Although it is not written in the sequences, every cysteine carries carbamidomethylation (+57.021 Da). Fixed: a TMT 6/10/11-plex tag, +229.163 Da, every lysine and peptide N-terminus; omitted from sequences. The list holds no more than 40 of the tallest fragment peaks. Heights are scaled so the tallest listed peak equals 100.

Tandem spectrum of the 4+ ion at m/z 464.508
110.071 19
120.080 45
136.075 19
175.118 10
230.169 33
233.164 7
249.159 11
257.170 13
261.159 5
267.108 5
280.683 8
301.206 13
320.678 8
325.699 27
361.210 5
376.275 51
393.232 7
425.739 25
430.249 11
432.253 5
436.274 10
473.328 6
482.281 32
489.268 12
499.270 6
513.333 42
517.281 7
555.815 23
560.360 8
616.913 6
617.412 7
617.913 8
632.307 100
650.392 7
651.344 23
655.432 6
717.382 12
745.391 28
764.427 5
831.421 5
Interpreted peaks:
  632.31 b4
  376.28 y1
  120.08 immonium F
  513.33 y2
  230.17 intact tag
  482.28 y6(2+)
  745.39 b5
  325.70 y3(2+)
  425.74 y5(2+)
  555.82 y7(2+)
  110.07 immonium H
  257.17 y2(2+)
  301.21 b1
  489.27 int. DLFL
  430.25 b2
  517.28 b3
  650.39 y3
  233.16 int. LF-CO
  499.27 b3-H2O
  261.16 int. LF
  267.11 int. EH
Top hit: AESDLFLAEHHK
Reliability: almost certain, 99%
Lower-ranked matches: none
Modifications: only the fixed ones
Chemical formula: C78[13C]8H133N19[15N]2O24
Backbone bonds with an ion: 10 of 11
Source protein: LPS responsive beige-like anchor protein (LRBA, A0ABI7YHW0)
Position in protein: 393-404
Protein's organism: Felis catus
Precursor neutral mass: 1854.003 Da

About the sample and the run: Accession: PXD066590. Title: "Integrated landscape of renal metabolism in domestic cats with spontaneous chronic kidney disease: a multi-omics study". Sample species: Felis catus. Experimental condition: material: kidney cortex. The protease here was trypsin. Measurements were performed with Orbitrap Fusion Lumos as the instrument.